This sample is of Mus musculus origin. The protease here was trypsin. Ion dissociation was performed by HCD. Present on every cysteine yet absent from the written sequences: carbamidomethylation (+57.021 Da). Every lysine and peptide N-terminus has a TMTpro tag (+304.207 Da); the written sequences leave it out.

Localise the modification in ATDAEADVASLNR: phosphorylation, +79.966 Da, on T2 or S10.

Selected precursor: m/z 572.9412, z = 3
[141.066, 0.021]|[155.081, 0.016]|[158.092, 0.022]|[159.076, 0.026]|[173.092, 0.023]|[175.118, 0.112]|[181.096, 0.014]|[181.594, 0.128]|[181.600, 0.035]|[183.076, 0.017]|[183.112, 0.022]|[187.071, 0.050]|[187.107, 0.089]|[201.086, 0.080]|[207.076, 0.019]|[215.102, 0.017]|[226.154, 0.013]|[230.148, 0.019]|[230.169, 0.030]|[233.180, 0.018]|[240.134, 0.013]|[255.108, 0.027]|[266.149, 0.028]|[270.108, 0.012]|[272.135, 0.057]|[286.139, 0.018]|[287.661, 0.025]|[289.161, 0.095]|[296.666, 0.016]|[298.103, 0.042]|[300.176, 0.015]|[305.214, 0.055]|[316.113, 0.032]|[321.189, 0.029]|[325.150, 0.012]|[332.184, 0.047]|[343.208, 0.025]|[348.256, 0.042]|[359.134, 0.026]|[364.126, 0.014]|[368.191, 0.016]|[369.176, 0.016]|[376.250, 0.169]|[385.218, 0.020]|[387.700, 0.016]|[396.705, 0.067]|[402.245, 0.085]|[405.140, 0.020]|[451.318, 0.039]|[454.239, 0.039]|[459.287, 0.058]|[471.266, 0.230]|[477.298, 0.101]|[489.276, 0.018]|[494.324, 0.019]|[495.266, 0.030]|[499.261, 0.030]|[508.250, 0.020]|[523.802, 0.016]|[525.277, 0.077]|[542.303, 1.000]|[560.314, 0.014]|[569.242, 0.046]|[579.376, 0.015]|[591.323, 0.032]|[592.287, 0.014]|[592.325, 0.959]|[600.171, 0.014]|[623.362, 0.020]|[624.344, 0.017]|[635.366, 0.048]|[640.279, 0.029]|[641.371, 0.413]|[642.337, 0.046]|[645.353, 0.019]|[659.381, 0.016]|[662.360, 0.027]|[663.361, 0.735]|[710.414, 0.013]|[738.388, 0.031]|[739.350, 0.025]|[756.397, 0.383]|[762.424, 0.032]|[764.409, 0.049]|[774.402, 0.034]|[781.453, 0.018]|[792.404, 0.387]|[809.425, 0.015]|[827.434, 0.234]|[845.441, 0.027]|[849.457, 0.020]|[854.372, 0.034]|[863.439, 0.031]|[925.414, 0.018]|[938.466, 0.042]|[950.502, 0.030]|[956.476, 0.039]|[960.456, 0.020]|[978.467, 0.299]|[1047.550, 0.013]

The modification is assigned to S10: ATDAEADVAS(+79.97)LNR. The fragment evidence, b3 at 592.325, b4 at 663.361 and b5 at 792.404, agrees with S10 but not with T2.

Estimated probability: 0.99
Explained peaks: 158.092 = y1-NH3, 159.076 = internal DA-CO, 173.092 = internal AE-CO, 175.118 = y1, 183.076 = internal AE-H2O, 187.071 = internal DA, 187.107 = internal DV-CO, 201.086 = internal AE, 215.102 = internal DV, 272.135 = y2-NH3, 286.139 = internal ADV, 289.161 = y2, 298.103 = internal DAE-H2O, 305.214 = cleaved tag, 316.113 = internal DAE, 321.189 = y6-H3PO4++, 348.256 = a1, 376.250 = b1, 385.218 = y3-NH3, 402.245 = y3, 459.287 = b2-H2O, 471.266 = y4-H3PO4, 477.298 = b2, 542.303 = y5-H3PO4, 569.242 = y4, 592.325 = b3, 635.366 = a4, 640.279 = y5, 641.371 = y6-H3PO4, 645.353 = b4-H2O, 663.361 = b4, 739.350 = y6, 756.397 = y7-H3PO4, 764.409 = a5, 792.404 = b5, 827.434 = y8-H3PO4, 854.372 = y7, 863.439 = b6, 925.414 = y8, 956.476 = y9-H3PO4, 960.456 = b7-H2O, 978.467 = b7